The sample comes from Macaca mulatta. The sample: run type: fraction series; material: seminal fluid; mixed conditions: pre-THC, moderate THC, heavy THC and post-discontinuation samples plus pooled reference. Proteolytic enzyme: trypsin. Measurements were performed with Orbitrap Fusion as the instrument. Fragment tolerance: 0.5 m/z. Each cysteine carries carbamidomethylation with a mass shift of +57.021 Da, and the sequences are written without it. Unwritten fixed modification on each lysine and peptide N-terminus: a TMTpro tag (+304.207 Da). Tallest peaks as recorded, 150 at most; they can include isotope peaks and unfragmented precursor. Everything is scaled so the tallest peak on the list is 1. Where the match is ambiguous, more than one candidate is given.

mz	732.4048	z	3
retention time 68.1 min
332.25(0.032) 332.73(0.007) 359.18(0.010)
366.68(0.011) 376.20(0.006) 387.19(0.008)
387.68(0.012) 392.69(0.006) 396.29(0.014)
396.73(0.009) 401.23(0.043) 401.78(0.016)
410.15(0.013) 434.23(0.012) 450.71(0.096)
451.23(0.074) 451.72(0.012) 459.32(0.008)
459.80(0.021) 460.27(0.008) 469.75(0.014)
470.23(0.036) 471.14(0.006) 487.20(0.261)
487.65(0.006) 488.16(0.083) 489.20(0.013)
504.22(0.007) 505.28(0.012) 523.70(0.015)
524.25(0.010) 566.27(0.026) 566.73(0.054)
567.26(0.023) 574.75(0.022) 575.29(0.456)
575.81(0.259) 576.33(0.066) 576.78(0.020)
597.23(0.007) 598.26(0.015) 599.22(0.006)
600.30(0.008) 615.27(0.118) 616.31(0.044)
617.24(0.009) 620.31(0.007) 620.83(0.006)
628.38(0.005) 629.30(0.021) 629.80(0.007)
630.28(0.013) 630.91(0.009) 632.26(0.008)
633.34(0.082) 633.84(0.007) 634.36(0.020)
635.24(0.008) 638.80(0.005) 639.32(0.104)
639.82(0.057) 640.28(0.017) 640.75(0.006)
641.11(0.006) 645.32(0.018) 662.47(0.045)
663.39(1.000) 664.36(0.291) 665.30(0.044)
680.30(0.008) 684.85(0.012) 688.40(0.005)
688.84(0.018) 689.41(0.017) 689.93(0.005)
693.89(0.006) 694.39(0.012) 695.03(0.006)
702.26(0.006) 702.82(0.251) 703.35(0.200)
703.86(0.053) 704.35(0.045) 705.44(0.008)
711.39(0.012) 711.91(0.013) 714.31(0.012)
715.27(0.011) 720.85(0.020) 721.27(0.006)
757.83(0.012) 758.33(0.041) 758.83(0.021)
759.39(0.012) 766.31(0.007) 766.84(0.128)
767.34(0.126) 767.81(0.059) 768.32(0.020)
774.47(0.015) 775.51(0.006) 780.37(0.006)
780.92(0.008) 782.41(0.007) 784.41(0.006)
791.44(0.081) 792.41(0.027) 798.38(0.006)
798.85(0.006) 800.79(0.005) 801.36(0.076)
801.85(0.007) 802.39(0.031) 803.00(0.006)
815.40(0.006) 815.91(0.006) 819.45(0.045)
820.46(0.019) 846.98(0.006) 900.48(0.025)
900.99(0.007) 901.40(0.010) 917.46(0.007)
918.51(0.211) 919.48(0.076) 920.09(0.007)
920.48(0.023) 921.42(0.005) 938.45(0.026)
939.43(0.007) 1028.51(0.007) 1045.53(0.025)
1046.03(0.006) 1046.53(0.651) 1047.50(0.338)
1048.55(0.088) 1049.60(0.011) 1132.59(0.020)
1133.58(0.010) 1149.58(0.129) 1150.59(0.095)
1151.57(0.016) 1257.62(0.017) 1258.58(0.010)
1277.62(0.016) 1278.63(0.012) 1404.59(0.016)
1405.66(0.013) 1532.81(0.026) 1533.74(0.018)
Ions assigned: 451.23 (y1) | 663.39 (y3) | 332.25 (y3++) | 791.44 (y4) | 938.45 (y5) | 1149.58 (y7) | 575.29 (y7++) | 639.32 (y8++) | 633.34 (b3) | 819.45 (b5) | 918.51 (b6) | 1046.53 (b7) | 629.30 (b9++) | 702.82 (b10++) | 1532.81 (b11) | 766.84 (b11++) | 487.20 (b2-H2O) | 615.27 (b3-H2O) | 801.36 (b5-H2O) | 900.48 (b6-H2O) | 664.36 (y3 13C) | 792.41 (y4 13C) | 820.46 (b5 13C) | 919.48 (b6 13C) | 939.43 (y5 13C) | 1047.50 (b7 13C) | 1150.59 (y7 13C) | 1533.74 (b11 13C)
Interpretation: EAQVSVQPNFQPDK, probability 0.99
Mods: only the fixed ones; Precursor mass error: +2.1 ppm; Explained intensity: 64%; Residues whose order the peaks leave open: E1-Q3, V4-S5, P8-N9, P12-D13